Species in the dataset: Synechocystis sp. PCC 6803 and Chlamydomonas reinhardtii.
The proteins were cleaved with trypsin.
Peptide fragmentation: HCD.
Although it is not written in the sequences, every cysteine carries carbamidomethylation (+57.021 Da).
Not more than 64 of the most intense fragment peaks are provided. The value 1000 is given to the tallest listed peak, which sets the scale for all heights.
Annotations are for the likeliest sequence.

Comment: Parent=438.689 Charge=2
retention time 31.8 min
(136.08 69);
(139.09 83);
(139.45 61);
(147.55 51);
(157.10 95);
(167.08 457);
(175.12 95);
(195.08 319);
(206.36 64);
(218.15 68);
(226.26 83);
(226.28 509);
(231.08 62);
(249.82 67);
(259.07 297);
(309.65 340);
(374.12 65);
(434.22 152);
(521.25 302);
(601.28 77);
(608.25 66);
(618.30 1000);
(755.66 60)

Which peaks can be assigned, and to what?
y1 at 175.12, b2-CH4SO at 195.08, a2 at 231.08, b2 at 259.07, y5++ at 309.65, y3 at 434.22, y4 at 521.25, y5-NH3 at 601.28, y5 at 618.30

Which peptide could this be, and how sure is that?
[Gln->pyro-Glu]-QM[Oxidation]PSCVR
Conf.: high